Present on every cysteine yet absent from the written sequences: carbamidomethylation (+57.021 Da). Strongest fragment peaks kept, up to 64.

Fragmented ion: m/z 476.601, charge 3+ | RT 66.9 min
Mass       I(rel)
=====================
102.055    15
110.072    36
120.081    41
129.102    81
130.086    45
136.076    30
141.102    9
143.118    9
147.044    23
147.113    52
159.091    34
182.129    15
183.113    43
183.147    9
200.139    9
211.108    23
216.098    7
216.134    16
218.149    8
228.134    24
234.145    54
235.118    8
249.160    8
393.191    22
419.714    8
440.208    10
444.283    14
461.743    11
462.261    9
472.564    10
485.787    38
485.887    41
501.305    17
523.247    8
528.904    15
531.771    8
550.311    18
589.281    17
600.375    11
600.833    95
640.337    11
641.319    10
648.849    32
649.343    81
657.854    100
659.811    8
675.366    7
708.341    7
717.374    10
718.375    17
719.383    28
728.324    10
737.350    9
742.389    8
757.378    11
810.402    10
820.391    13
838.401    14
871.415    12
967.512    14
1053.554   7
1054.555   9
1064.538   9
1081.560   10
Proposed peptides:
#1 LNTEVRDVGPLSK (almost certain)
Modified residues: none | Share of listed intensity explained: 55% | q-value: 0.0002 | Protein: Ephrin type-A receptor 5 (EPHA5, P54756) | Protein positions: 195-207 | Protein's organism: Homo sapiens | Stretches of unproven order: V5-D7
Labelled peaks: y1 = 147.113 | y2 = 234.145 | y4 = 444.283 | y5 = 501.305 | y6 = 600.375 | y9++ = 485.787 | y10++ = 550.311 | y11++ = 600.833 | y12++ = 657.854 | b2 = 228.134 | b10 = 1081.560 | y1-H2O = 129.102 | y1-NH3 = 130.086 | y2-H2O = 216.134 | y12-H2O++ = 648.849 | y12-NH3++ = 649.343 | b2-NH3 = 211.108 | b4-H2O = 440.208 | b7-H2O = 810.402 | b10-NH3 = 1064.538 | a2 = 200.139 | internal NT = 216.098 | imm E = 102.055

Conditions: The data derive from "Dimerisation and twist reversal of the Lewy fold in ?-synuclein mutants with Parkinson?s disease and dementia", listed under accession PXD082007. Derived from Homo sapiens. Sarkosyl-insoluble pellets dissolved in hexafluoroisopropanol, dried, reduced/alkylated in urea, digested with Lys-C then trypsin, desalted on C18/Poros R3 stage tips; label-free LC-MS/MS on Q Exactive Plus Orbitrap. Experimental condition: material: brain; extract: sarkosyl-insoluble fraction; clinical group: Parkinson's disease; method: label-free LC-MS/MS, Q Exactive Plus. Digestion protease: trypsin. Spectra were acquired by HCD fragmentation.